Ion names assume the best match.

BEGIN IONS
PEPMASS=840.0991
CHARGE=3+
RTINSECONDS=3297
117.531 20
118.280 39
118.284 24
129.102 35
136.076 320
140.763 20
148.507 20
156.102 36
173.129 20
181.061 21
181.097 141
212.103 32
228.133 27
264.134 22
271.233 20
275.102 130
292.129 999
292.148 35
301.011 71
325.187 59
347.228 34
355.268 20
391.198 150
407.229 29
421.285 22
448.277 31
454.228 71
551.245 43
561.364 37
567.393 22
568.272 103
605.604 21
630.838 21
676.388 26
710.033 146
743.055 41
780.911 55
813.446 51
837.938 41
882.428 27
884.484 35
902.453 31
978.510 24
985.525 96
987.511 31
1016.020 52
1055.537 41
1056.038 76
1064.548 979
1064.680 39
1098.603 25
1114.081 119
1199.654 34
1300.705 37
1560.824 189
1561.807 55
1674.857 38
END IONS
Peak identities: y2+ +K[Lactyl]K at 347.228, y3+ +T at 448.277, y4+ +L at 561.364, y5+ +D at 676.388, y6+ +H at 813.446, y6++ at 407.229, y7+ +A at 884.484, y8+ +T at 985.525, y9+ +L at 1098.603, y10+ +T at 1199.654, y11+ +T at 1300.705, y13+ +PY at 1560.824, y13++ at 780.911, y14+ +N at 1674.857, y14++ at 837.938, y15++ +E at 902.453, y17++ +GL at 987.511, y18++ +G at 1016.020, y19++ +P at 1064.548, y19+++ at 710.033, y20++ +V at 1114.081, y20+++ at 743.055, b2+ +YQ at 292.129, b3+ +V at 391.198, y1-H2O+ at 129.102, y17-H2O++ at 978.510, y19-H2O++ at 1055.537, y19-NH3++ at 1056.038, b2-NH3+ at 275.102, a2+ at 264.134, internal NP at 212.103, internal QV at 228.133, internal QVP at 325.187, internal LENP at 454.228, internal PGGLEN at 568.272, immonium Y at 136.076
Candidate: YQVPGGLENPYTTLTAHDLTK[Lactyl]K (probable, 90%)
PTMs: lactylation on K21 | Elemental formula: C113H176N28O37 | Cleavages seen: 17 of 21 | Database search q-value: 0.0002 | Neutral mass: 2517.275 Da | Order not shown by the fragments: Y1-Q2, G6-L7, P10-Y11, K21-K22

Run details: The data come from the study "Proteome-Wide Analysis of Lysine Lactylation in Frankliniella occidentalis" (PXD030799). The sample was taken from Frankliniella sp. BIOUG14947-G11. Survey of lysine lactylation across the proteome of the western flower thrips, a vector of plant viruses. Whole thrips proteins were digested and lactylated peptides were enriched with an anti-lactyllysine antibody; there are no experimental groups. Experimental condition: material: whole insect; extract: anti-lactyllysine immunoaffinity enrichment. The protease used was trypsin. Recorded with HCD fragmentation (instrument: Q Exactive HF).